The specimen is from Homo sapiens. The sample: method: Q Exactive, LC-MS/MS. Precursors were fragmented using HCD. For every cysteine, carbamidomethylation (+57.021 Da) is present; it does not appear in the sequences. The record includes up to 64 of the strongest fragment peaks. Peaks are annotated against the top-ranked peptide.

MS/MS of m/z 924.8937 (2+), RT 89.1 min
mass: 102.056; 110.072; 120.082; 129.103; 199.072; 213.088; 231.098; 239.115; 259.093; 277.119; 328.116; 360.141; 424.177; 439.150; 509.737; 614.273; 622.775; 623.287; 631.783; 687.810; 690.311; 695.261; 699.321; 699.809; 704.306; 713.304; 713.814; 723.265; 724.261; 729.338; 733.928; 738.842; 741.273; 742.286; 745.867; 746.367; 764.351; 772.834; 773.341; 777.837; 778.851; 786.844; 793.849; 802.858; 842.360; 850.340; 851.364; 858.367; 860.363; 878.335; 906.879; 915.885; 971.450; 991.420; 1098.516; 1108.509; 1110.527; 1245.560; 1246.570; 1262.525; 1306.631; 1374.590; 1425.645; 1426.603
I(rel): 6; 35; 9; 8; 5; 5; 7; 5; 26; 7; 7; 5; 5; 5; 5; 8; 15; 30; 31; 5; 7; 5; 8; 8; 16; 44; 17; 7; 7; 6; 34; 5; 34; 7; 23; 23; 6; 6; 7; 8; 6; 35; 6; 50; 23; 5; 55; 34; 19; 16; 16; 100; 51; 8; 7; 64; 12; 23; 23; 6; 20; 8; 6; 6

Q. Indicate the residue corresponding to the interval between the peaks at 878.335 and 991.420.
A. With a residue mass of 113.084, leucine or isoleucine (L/I) matches the gap of 113.085.

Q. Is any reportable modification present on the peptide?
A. No, none.

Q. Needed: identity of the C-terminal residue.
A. E (glutamate).

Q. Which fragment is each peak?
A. y_3+ +FEE (424.177); y_6+ +RDY (858.367); y_7+ +L (971.450); y_8+ +H (1108.509); y_9+ +H (1245.560); y_9++ (623.287); y_10+ +E (1374.590); y_10++ (687.810); y_12++ +TE (802.858); y_13++ +D (860.363); b_6+ (741.273); b_7+ +H (878.335); b_8+ +L (991.420); b_10+ +RD (1262.525); b_10++ (631.783); b_11++ +Y (713.304); b_12++ +F (786.844); b_13++ +E (851.364); y_2-H2O+ (259.093); y_9-H2O++ (614.273); y_12-H2O++ (793.849); b_3-H2O+ (328.116); b_6-H2O+ (723.265); b_10-H2O++ (622.775); b_11-H2O++ (704.306); b_12-H2O++ (777.837); b_13-H2O++ (842.360); a_1+ (102.056); a_7+ (850.340); prec-H2O++ (915.885); int TE-H2O (213.088); int TE (231.098); int FE (277.119); int TEE (360.141); imm H (110.072); imm F (120.082); y_9+ isotope (1246.570)

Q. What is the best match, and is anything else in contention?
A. EDTEEHHLRDYFEE
Confidence in the match: firm, 99%